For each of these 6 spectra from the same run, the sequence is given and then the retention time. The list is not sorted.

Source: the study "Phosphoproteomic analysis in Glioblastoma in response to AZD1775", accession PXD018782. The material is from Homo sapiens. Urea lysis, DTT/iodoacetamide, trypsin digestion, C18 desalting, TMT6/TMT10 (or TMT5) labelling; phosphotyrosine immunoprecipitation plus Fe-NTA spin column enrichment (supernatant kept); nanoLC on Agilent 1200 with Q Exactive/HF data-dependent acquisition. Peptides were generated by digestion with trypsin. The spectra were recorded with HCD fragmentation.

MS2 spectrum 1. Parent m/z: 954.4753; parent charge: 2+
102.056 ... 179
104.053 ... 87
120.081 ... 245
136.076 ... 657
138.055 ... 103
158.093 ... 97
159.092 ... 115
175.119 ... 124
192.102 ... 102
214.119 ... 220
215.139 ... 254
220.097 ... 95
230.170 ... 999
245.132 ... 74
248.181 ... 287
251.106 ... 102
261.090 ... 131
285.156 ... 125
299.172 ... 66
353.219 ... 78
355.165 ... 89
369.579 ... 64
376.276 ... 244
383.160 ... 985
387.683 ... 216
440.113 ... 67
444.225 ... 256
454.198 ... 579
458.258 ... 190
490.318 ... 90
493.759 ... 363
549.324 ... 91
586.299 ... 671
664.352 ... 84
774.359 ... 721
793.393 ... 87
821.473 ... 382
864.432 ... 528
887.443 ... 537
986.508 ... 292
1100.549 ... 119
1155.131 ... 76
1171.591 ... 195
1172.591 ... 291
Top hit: [TMT6plex]-NNSNDIVNAIMELTM
Certainty: 99%
Other contenders: none
Ions assigned: imm E 102.056, imm M 104.053, whole tag 230.170, y2 251.106, b2 458.258, b5 774.359, b6 887.443, b7 986.508, b8 1100.549, b9 1171.591
tR = 56.4 min

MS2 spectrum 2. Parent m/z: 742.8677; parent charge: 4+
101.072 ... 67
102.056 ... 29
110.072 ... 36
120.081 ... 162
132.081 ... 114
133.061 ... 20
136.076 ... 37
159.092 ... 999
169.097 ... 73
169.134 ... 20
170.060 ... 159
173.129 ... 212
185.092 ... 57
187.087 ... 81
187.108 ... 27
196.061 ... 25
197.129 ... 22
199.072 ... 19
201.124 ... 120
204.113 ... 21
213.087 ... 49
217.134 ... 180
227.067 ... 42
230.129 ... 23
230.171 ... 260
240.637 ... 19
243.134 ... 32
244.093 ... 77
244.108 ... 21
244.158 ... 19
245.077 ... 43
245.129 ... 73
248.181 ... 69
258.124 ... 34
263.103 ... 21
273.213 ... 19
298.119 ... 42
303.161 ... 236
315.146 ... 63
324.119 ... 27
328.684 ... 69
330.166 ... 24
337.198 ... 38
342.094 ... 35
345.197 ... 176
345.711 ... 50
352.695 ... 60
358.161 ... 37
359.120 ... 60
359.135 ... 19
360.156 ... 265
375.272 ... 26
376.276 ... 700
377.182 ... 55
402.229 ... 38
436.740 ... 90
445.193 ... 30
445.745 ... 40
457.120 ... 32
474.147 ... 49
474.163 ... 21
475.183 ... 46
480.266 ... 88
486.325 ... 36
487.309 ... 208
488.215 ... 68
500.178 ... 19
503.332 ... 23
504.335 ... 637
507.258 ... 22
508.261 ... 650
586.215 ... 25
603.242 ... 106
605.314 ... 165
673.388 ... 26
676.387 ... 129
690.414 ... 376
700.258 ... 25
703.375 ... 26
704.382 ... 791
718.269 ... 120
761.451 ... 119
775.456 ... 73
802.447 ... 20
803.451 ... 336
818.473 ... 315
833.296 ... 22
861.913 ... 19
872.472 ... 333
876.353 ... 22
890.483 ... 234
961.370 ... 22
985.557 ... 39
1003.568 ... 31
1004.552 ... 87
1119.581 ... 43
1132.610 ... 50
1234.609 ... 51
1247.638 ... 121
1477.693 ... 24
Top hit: [TMT6plex]-DYPVVSIEDPFDQDDWGAWQK[TMT6plex]
Certainty: 99%
Other contenders: none
Ions assigned: imm Q 101.072, imm E 102.056, imm F 120.081, imm Y 136.076, imm W 159.092, int. VS-H2O 169.097, int. PV-CO 169.134, int. SI-CO 173.129, int. DP-CO 185.092, int. VS 187.108, int. PV 197.129, int. SI 201.124, int. DP 213.087, int. PF-CO 217.134, int. ED-H2O 227.067, int. AW-CO 230.129, whole tag 230.171, int. IE 243.134, int. DQ 244.093, int. WG 244.108, y2-NH3++ 244.158, int. ED 245.077, int. PF 245.129, int. AW 258.124, int. FD 263.103, int. WQ 315.146, int. SIE 330.166, y3-NH3++ 337.198, b1 345.197, y3++ 345.711, int. IED 358.161, int. DQD 359.120, int. DWG 359.135, int. DPF 360.156, y1 376.276, int. SIED 445.193, int. DQDD 474.147, int. DDWG 474.163, int. DPFD 475.183, a2 480.266, y2-H2O 486.325, y2-NH3 487.309, int. PFDQ 488.215, y2 504.335, b2 508.261, int. PFDQD 603.242, b3 605.314, y3-NH3 673.388, a4 676.387, y3 690.414, b4 704.382, int. PFDQDD 718.269, y4 761.451, a5 775.456, b5 803.451, y5 818.473, b6-H2O 872.472, b6 890.483, b7-H2O 985.557, b7 1003.568, y6 1004.552, y7 1119.581, b8 1132.610, y8 1234.609, b9 1247.638, y10 1477.693
tR = 45.1 min

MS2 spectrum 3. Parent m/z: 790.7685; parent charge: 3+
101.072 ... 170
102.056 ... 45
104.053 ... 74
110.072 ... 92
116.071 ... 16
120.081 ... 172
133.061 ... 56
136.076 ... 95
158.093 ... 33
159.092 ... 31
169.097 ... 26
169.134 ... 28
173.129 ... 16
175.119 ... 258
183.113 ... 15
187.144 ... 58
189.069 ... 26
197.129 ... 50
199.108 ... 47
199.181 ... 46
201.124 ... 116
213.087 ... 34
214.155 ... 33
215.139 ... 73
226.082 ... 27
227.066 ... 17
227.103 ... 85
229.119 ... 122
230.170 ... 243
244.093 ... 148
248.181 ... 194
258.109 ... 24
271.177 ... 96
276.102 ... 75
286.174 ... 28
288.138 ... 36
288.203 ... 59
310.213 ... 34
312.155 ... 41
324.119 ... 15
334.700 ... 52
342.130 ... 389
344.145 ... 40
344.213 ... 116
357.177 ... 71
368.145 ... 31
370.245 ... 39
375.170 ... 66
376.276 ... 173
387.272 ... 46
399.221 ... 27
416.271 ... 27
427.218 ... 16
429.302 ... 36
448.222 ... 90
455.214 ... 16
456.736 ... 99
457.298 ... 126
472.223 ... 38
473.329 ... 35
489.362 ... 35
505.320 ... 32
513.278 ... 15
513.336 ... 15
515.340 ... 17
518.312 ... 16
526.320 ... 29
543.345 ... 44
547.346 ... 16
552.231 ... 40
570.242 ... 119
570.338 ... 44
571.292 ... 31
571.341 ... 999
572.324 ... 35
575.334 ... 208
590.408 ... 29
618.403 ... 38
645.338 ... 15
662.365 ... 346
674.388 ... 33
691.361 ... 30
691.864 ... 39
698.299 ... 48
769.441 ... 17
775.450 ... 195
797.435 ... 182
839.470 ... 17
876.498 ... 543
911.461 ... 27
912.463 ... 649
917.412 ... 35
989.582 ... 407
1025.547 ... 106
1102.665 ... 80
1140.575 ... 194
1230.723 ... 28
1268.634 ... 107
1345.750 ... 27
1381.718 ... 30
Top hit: [TMT6plex]-NLNPEDIDQLITISGMVIR
Certainty: 99%
Other contenders: none
Ions assigned: imm Q 101.072, imm E 102.056, imm M 104.053, y1-NH3 158.093, int. IS-CO 173.129, y1 175.119, int. IS-H2O 183.113, int. IT-CO 187.144, int. GM 189.069, int. IT-H2O 197.129, int. PE-CO 199.108, int. IS 201.124, int. IT 215.139, int. PE 227.103, int. DI 229.119, whole tag 230.170, int. DQ 244.093, y2-NH3 271.177, int. SGM 276.102, int. GMV 288.138, y2 288.203, int. PED-H2O 324.119, int. PED 342.130, int. DID 344.145, b1 344.213, int. IDQ 357.177, y3-NH3 370.245, int. SGMV 375.170, y3 387.272, a2 429.302, int. PEDI 455.214, b2 457.298, y4 518.312, a3 543.345, int. PEDID 570.242, b3 571.341, y5 575.334, y6-NH3 645.338, y6 662.365, int. PEDIDQ 698.299, a5 769.441, y7 775.450, b5 797.435, y8 876.498, b6 912.463, y9 989.582, b7 1025.547, y10 1102.665, b8 1140.575, y11 1230.723, b9 1268.634, y12 1345.750, b10 1381.718
tR = 49.0 min

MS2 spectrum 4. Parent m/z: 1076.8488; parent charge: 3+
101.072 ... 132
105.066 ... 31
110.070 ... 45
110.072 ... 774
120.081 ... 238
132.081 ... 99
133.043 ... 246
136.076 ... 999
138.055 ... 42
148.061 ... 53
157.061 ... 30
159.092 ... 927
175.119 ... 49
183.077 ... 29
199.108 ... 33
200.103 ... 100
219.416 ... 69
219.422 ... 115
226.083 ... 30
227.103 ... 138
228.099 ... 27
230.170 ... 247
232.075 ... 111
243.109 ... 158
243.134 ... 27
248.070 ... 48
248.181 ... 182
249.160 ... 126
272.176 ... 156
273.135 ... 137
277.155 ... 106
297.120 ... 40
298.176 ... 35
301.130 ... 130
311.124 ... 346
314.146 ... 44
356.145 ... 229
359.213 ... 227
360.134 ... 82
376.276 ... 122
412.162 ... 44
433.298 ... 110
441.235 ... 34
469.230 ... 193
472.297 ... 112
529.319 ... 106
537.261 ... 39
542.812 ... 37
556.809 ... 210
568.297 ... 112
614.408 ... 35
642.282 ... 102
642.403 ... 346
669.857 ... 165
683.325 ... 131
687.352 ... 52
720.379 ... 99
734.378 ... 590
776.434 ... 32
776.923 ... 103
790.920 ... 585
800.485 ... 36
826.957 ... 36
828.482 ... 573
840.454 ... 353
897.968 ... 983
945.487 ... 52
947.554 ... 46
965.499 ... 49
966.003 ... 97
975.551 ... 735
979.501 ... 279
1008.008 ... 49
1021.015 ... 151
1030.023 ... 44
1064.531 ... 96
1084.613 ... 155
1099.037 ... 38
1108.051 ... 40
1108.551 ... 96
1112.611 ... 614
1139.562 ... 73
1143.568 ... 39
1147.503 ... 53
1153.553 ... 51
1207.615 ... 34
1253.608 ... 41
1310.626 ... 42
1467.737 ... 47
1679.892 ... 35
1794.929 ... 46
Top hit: [TMT6plex]-EIGLWFHPEELVDYTSC[Carbamidomethyl]AQNWIYE
Certainty: 99%
Other contenders: none
Ions assigned: imm Q 101.072, imm H 110.072, imm F 120.081, imm C(cam) 133.043, imm Y 136.076, y1 148.061, imm W 159.092, int. PE-CO 199.108, int. AQ 200.103, int. PE 227.103, whole tag 230.170, int. C[Carbamidomethyl]A 232.075, int. QN 243.109, int. EL 243.134, int. SC[Carbamidomethyl] 248.070, int. IY-CO 249.160, int. NW-CO 273.135, int. IY 277.155, int. NW 301.130, y2 311.124, int. AQN 314.146, int. PEE 356.145, b1 359.213, int. C[Carbamidomethyl]AQ 360.134, int. PEEL 469.230, b2 472.297, b3 529.319, b7++ 556.809, int. PEELV 568.297, a4 614.408, b4 642.403, b9++ 669.857, int. PEELVD 683.325, b10++ 734.378, b11++ 790.920, a5 800.485, b5 828.482, b12++ 840.454, b13++ 897.968, a6 947.554, b6 975.551, b14++ 979.501, b15-H2O++ 1021.015, b15++ 1030.023, b16-H2O++ 1064.531, a7 1084.613, b7 1112.611, b17++ 1153.553, b10 1467.737, b12 1679.892, b13 1794.929
tR = 50.4 min

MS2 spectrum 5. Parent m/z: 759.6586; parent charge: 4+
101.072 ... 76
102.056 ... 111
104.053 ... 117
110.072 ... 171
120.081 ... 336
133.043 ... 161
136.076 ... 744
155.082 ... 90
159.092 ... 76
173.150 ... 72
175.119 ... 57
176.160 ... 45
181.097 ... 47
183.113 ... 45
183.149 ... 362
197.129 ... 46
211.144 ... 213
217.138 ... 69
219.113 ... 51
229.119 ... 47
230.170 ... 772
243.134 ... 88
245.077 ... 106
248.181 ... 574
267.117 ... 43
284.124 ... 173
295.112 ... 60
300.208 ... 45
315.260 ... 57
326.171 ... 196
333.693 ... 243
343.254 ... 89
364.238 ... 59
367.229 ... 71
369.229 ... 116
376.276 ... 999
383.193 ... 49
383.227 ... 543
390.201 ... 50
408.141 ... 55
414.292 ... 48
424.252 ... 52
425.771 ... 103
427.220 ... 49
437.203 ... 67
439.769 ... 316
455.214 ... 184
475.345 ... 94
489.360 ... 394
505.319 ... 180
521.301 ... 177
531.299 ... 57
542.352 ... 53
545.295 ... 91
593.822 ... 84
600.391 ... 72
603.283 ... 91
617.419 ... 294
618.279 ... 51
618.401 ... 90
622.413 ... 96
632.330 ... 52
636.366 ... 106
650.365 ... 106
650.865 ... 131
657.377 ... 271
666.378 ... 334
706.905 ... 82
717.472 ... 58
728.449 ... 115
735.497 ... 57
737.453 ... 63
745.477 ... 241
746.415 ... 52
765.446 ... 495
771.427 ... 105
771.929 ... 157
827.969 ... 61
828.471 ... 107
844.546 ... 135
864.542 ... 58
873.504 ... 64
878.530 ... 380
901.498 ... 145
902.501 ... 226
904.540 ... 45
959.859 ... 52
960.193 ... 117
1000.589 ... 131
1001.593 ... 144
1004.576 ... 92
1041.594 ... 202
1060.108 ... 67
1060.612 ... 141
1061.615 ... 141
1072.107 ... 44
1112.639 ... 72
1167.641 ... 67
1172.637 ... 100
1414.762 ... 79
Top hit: [TMT6plex]-HGLEVIYMIEPIDEYC[Carbamidomethyl]VQQLK[TMT6plex]
Certainty: 99%
Other contenders: none
Ions assigned: imm Q 101.072, imm E 102.056, imm M 104.053, imm H 110.072, imm C(cam) 133.043, imm Y 136.076, int. PI-CO 183.149, int. PI 211.144, int. EV 229.119, whole tag 230.170, int. LE 243.134, int. DE 245.077, int. YM-CO 267.117, int. YM 295.112, int. PID 326.171, b4++ 333.693, b1 367.229, y1 376.276, b5++ 383.227, int. DEY 408.141, b2 424.252, b6++ 439.769, int. EPID 455.214, y2 489.360, b7++ 521.301, y3-NH3 600.391, y3 617.419, int. PIDEY 618.279, b4 666.378, y4-NH3 728.449, a5 737.453, y4 745.477, b5 765.446, y5 844.546, b6 878.530, y6 1004.576, b7 1041.594, y7 1167.641, b8 1172.637, b10 1414.762
tR = 42.0 min

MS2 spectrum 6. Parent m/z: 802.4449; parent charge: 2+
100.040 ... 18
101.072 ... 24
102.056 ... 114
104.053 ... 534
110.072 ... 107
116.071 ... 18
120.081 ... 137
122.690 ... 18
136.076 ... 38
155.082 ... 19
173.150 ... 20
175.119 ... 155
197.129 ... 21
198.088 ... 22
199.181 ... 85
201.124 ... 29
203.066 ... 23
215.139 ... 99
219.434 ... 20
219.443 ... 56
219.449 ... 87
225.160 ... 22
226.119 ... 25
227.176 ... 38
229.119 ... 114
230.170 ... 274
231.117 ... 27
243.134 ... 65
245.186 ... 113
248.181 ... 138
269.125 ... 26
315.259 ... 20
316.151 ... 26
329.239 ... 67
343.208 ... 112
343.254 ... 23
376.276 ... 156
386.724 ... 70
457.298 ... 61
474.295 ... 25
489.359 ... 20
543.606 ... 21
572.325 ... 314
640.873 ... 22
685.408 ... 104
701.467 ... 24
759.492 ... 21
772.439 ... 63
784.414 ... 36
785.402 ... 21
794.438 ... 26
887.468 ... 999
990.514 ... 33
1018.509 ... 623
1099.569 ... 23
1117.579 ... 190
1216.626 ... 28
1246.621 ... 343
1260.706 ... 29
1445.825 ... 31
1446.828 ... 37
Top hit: [TMT6plex]-VQDLSDMVEILI
Certainty: 99%
Other contenders: none
Ions assigned: imm Q 101.072, imm E 102.056, imm M 104.053, int. LS 201.124, int. SD 203.066, int. EI-CO 215.139, y2-H2O 227.176, int. DL 229.119, whole tag 230.170, int. MV 231.117, int. EI 243.134, y2 245.186, int. DLS 316.151, b1 329.239, b2 457.298, b3 572.325, b4 685.408, b5 772.439, b6 887.468, a7 990.514, b7 1018.509, b8-H2O 1099.569, b8 1117.579, b9 1246.621
tR = 56.5 min